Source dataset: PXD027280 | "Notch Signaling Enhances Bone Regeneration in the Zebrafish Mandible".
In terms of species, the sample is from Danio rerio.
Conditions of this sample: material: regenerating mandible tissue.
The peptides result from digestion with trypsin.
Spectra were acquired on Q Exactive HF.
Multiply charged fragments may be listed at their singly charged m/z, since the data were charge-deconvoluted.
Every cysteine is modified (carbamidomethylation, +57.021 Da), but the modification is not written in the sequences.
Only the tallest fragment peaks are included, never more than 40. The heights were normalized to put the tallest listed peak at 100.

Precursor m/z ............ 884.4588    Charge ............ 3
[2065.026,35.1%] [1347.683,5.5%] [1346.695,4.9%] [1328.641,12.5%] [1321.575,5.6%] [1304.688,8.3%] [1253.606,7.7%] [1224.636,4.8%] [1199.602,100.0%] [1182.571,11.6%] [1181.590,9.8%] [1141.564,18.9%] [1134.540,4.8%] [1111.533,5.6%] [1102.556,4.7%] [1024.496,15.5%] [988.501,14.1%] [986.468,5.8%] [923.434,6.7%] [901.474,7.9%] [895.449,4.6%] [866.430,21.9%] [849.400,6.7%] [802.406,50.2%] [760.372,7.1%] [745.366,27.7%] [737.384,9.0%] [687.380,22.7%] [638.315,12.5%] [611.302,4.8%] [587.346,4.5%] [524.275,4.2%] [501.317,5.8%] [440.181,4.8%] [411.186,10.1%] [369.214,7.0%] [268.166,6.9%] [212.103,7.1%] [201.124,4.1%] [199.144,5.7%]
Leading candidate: VVTSLSPPTDLNVEPNSVN(+0.98)GELNVR (90%)
Modified residues: deamidation on N19
Monoisotopic mass: 2650.3450 Da
Backbone bonds with an ion: 11 of 24
Protein match: Fibronectin (fn1b, A2CEW3)
Position in protein: 1171-1195
Observed mass: 2650.355 Da
Identified fragments:
[2065.026,35.1%] [y19] [1347.683,5.5%] [n/a] [1346.695,4.9%] [n/a] [1328.641,12.5%] [y12] [1321.575,5.6%] [n/a] [1304.688,8.3%] [n/a] [1253.606,7.7%] [n/a] [1224.636,4.8%] [b12] [1199.602,100.0%] [y11] [1182.571,11.6%] [y11-NH3] [1181.590,9.8%] [y11-H2O] [1141.564,18.9%] [n/a] [1134.540,4.8%] [n/a] [1111.533,5.6%] [n/a] [1102.556,4.7%] [y10] [1024.496,15.5%] [y19-NH3 2+] [988.501,14.1%] [y9] [986.468,5.8%] [n/a] [923.434,6.7%] [n/a] [901.474,7.9%] [y8] [895.449,4.6%] [n/a] [866.430,21.9%] [n/a] [849.400,6.7%] [n/a] [802.406,50.2%] [y7] [760.372,7.1%] [n/a] [745.366,27.7%] [n/a] [737.384,9.0%] [n/a] [687.380,22.7%] [y6] [638.315,12.5%] [internal PPTDLN] [611.302,4.8%] [n/a] [587.346,4.5%] [b6] [524.275,4.2%] [internal PPTDL] [501.317,5.8%] [y4] [440.181,4.8%] [n/a] [411.186,10.1%] [internal PPTD] [369.214,7.0%] [b4-H2O] [268.166,6.9%] [n/a] [212.103,7.1%] [internal PN] [201.124,4.1%] [internal VT] [199.144,5.7%] [b2]